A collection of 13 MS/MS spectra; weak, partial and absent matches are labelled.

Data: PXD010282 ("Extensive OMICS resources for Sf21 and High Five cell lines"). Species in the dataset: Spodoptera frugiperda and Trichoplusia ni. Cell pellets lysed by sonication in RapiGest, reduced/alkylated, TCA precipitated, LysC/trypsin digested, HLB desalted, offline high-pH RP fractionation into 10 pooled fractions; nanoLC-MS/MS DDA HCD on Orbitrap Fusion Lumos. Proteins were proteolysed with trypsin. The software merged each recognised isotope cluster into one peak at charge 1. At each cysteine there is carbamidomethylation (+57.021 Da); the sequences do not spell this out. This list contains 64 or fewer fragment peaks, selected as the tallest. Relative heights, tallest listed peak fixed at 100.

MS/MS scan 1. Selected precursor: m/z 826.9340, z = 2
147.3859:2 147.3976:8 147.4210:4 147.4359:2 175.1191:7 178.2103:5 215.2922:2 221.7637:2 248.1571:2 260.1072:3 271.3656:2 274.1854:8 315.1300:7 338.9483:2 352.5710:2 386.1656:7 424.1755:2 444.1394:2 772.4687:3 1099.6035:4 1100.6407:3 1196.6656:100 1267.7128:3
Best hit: ADQAAPPTETRPTVAK (prob. 0.90)
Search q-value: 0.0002 | Protein's organism: Trichoplusia ni | Stretches of unproven order: A1-Q3, P7-E9, T10-K16
Identified fragments:
ion	m/z
y7	772.4687
y10	1099.6035
y11	1196.6656
y12	1267.7128
b3	315.1300
b4	386.1656

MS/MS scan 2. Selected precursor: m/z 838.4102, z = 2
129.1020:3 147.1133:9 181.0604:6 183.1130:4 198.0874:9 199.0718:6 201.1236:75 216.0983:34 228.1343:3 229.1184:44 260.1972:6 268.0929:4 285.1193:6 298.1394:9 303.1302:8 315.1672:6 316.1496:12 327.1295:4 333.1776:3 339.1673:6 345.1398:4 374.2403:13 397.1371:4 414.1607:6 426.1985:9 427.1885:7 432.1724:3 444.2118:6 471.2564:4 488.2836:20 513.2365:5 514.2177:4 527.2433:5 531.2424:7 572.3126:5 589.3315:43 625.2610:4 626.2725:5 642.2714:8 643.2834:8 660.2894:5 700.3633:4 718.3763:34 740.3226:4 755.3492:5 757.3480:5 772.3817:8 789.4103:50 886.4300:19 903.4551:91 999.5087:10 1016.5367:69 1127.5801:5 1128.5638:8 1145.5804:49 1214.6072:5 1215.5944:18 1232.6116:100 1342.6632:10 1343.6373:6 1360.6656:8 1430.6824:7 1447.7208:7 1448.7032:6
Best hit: DLSQSELNAETNNLK (prob. 0.99)
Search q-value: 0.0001 | Stretches of unproven order: D1-L2
Identified fragments:
ion	m/z
y1	147.1133
y2	260.1972
y3	374.2403
y4	488.2836
y5	589.3315
y6	718.3763
y7	789.4103
y8	903.4551
y9	1016.5367
y10	1145.5804
y11	1232.6116
y12	1360.6656
b2	229.1184
b3	316.1496
b4	444.2118
b5	531.2424
b6	660.2894
y1-H2O	129.1020
y4-NH3	471.2564
y6-H2O	700.3633
y7-NH3	772.3817
y8-NH3	886.4300
y9-NH3	999.5087
y10-H2O	1127.5801
y10-NH3	1128.5638
y11-H2O	1214.6072
y11-NH3	1215.5944
y12-H2O	1342.6632
y12-NH3	1343.6373
y13-NH3	1430.6824
b3-H2O	298.1394
b4-H2O	426.1985
b5-H2O	513.2365
b5-NH3	514.2177
b6-H2O	642.2714
a2	201.1236
int. SQ-H2O	198.0874
int. SQ	216.0983
int. LN	228.1343
int. SQS-H2O	285.1193
int. SQS	303.1302
int. QSE-H2O	327.1295
int. QSE	345.1398
int. SQSE	432.1724

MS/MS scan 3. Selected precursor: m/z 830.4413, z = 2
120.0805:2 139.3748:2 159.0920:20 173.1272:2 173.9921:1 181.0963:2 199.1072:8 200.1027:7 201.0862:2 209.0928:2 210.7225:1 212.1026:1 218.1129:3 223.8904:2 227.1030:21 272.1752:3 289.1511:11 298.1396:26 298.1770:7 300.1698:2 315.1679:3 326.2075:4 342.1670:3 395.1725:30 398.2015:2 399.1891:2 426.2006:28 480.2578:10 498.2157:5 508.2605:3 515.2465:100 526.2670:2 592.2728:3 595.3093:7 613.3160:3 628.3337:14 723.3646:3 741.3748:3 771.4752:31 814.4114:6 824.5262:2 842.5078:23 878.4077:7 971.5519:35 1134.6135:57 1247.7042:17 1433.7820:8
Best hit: EPWLYEAPTTALLR (prob. 0.90)
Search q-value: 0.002 | Stretches of unproven order: E1-P2, P8-R14
Identified fragments:
ion	m/z
y7	771.4752
y8	842.5078
y9	971.5519
y10	1134.6135
y11	1247.7042
y12	1433.7820
b2	227.1030
b4	526.2670
b2-H2O	209.0928
b3-H2O	395.1725
b4-H2O	508.2605
a2	199.1072
int. EA	201.0862
int. WL-CO	272.1752
int. EAP	298.1396
int. WL	300.1698
int. EAPT	399.1891
immonium W	159.0920

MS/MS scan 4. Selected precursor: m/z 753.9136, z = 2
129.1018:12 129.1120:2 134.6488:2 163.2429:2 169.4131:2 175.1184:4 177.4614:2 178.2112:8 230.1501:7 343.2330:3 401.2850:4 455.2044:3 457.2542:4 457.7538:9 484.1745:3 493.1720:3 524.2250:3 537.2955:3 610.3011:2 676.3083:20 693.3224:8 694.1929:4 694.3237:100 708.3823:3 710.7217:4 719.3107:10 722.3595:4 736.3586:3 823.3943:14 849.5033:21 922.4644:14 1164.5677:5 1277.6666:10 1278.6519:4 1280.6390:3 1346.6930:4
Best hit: TKLELVTGGSAATMK (prob. 0.90)
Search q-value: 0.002 | Stretches of unproven order: T1-K2, E4-L5, G8-K15
Identified fragments:
ion	m/z
y8	722.3595
y9	823.3943
y10	922.4644
y13	1277.6666
b2	230.1501
b3	343.2330
y1-H2O	129.1018

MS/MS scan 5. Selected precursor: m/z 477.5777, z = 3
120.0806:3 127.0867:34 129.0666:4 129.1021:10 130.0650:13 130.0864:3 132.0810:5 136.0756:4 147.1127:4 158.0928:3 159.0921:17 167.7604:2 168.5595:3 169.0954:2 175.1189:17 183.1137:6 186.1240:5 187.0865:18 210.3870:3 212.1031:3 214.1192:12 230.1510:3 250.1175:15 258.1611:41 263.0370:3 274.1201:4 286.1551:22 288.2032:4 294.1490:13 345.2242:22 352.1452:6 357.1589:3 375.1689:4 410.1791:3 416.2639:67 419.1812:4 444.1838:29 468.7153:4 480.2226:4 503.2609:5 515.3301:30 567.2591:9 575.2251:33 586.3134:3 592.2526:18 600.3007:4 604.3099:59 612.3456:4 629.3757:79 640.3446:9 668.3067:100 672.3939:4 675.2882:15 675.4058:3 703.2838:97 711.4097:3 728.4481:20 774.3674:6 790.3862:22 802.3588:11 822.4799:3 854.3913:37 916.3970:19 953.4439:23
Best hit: GRDDMQVNVAGLR (prob. 0.99)
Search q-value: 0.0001 | Protein's organism: Trichoplusia ni | Stretches of unproven order: G1-D4
Identified fragments:
ion	m/z
y1	175.1189
y2	288.2032
y3	345.2242
y4	416.2639
y5	515.3301
y6	629.3757
y7	728.4481
b4	444.1838
b5	575.2251
b6	703.2838
b6++	352.1452
b7	802.3588
b8	916.3970
y1-NH3	158.0928
y6-NH3	612.3456
y7-NH3	711.4097
y11-H2O++	600.3007
a6	675.2882
int. AG	129.0666
int. VN-CO	186.1240
int. VN	214.1192

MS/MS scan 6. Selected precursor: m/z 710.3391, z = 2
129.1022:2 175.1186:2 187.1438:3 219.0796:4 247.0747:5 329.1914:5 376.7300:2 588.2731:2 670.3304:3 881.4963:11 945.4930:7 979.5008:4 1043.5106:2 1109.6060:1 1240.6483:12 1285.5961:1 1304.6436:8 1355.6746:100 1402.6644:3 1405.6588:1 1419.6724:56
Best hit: DMIDEALM[+15.9949]RPGR (prob. 0.90)
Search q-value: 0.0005 | Stretches of unproven order: I3-D4, E5-R9, P10-G11
Identified fragments:
ion	m/z
y1	175.1186
y3	329.1914
y8	945.4930
y11	1304.6436
b2	247.0747
y8-CH4SO	881.4963
y10-CH4SO	1109.6060
y11-CH4SO	1240.6483
a2	219.0796
parent	1419.6724

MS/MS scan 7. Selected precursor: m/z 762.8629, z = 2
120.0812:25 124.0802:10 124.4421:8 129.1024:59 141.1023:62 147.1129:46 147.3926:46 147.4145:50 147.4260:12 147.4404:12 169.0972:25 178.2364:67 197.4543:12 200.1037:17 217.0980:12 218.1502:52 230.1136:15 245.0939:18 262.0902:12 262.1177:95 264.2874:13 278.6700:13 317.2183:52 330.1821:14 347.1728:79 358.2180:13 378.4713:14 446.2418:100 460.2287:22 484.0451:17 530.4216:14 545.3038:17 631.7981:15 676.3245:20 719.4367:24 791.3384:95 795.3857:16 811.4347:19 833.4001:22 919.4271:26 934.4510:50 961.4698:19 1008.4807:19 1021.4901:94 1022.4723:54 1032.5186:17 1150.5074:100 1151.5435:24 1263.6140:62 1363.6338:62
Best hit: FNIESTGEEELTR (prob. 0.90)
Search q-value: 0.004 | Protein's organism: Trichoplusia ni | Stretches of unproven order: F1-N2, G7-R13
Identified fragments:
ion	m/z
y7	833.4001
y8	934.4510
y9	1021.4901
y10	1150.5074
y11	1263.6140
b2	262.1177
b2-NH3	245.0939
immonium F	120.0812

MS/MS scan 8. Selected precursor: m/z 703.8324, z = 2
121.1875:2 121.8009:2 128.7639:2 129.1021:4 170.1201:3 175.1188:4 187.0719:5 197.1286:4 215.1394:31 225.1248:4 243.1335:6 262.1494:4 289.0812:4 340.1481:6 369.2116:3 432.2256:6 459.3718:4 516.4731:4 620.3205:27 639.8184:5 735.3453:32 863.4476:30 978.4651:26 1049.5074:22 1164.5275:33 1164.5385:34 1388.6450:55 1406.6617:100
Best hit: EIDADKDNMLSR (prob. 0.99)
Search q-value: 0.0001 | Protein's organism: Trichoplusia ni | Stretches of unproven order: E1-I2, N8-L10
Identified fragments:
ion	m/z
y1	175.1188
y2	262.1494
y5	620.3205
y6	735.3453
y7	863.4476
y7++	432.2256
y8	978.4651
y9	1049.5074
y10	1164.5275
b2	243.1335
b2-H2O	225.1248
b3-H2O	340.1481
a2	215.1394
parent	1406.6617
int. DA	187.0719

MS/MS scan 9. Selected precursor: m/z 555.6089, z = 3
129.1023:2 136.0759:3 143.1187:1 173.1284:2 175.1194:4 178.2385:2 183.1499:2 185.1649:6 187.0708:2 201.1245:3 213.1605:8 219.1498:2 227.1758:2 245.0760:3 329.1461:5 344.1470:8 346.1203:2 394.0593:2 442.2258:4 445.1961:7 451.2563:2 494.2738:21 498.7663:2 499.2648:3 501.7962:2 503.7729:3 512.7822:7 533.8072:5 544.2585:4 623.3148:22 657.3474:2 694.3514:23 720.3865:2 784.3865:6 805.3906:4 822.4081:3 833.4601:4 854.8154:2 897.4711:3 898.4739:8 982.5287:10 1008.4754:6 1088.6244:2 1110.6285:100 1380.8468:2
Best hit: VTDEVLADQAEGYVR (prob. 0.99)
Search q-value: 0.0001 | Stretches of unproven order: V1-T2, D3-E4, A7-D8, G12-V14
Identified fragments:
ion	m/z
y1	175.1194
y4	494.2738
y5	623.3148
y6	694.3514
y7	822.4081
y9	1008.4754
b2	201.1245
b4	445.1961
b5	544.2585
b6	657.3474
y7-NH3	805.3906
a2	173.1284
int. QAE	329.1461
int. DEV	344.1470
immonium Y	136.0759

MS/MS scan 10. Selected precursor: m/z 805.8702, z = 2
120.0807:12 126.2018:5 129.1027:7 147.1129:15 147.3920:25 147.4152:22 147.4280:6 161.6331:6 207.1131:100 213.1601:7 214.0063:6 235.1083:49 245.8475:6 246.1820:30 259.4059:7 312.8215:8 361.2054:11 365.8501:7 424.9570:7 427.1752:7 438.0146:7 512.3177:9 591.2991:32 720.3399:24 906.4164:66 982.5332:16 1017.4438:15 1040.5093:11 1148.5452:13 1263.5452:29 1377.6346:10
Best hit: SFLDNQWETEDVK (prob. 0.99)
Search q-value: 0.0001 | Protein's organism: Trichoplusia ni | Stretches of unproven order: S1-F2, D4-Q6, T9-E10
Identified fragments:
ion	m/z
y1	147.1129
y2	246.1820
y3	361.2054
y5	591.2991
y6	720.3399
y7	906.4164
y10	1263.5452
b2	235.1083
y1-H2O	129.1027
y8-NH3	1017.4438
a2	207.1131
immonium F	120.0807

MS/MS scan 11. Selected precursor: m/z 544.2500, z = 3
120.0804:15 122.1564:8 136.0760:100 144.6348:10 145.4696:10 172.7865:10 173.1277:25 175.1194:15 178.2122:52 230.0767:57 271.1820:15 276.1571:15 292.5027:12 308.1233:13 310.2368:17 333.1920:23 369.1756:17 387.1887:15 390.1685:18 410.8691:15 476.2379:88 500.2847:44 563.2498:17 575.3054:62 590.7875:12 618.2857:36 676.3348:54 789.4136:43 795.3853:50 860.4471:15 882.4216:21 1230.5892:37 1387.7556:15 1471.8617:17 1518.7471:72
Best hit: M[+15.9949]ELIDMSGYVAEEK (prob. 0.99)
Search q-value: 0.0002 | Stretches of unproven order: M1-L3, I4-D5, G8-Y9, A11-E12, E13-K14
Identified fragments:
ion	m/z
y2	276.1571
y4	476.2379
y5	575.3054
y7	795.3853
y8	882.4216
b3	390.1685
b5	618.2857
y3-H2O	387.1887
int. SGY	308.1233
immonium Y	136.0760

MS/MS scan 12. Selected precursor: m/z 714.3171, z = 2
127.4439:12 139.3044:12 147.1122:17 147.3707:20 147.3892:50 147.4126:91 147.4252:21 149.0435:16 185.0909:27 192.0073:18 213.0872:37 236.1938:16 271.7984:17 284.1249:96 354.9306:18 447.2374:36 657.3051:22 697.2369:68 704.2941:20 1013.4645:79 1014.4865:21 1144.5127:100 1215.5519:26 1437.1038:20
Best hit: DPAMSSQTYHYK (prob. 0.90)
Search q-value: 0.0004 | Stretches of unproven order: D1-P2, S5-Y9, H10-Y11
Identified fragments:
ion	m/z
y1	147.1122
y3	447.2374
y8	1013.4645
y9	1144.5127
y10	1215.5519
b2	213.0872
b3	284.1249
a2	185.0909

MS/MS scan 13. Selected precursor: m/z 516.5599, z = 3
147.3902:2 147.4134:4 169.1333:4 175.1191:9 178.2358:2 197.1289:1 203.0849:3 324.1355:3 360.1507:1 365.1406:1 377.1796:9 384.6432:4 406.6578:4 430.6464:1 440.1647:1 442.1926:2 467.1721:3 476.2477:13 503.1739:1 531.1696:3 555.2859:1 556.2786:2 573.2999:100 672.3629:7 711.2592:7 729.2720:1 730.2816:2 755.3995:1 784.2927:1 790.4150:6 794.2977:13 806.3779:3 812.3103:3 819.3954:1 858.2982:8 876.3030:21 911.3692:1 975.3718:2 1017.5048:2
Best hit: MM[+15.9949]DHPTM[+15.9949]VPVSDR (prob. 0.65); else M[+15.9949]MDHPTM[+15.9949]VPVSDR (prob. 0.35)
Protein's organism: Trichoplusia ni
Identified fragments under the best match:
ion	m/z
y1	175.1191
y3	377.1796
y4	476.2477
y5	573.2999
y6	672.3629
y7	819.3954
y9	1017.5048
b4	531.1696
b6	729.2720
b6++	365.1406
b7	876.3030
b8	975.3718
y3-NH3	360.1507
y5-H2O	555.2859
y5-NH3	556.2786
b4-CH4SO	467.1721
b6-H2O	711.2592
b7-CH4SO	812.3103
b7-H2O	858.2982
a4	503.1739
int. VP-CO	169.1333
int. VP	197.1289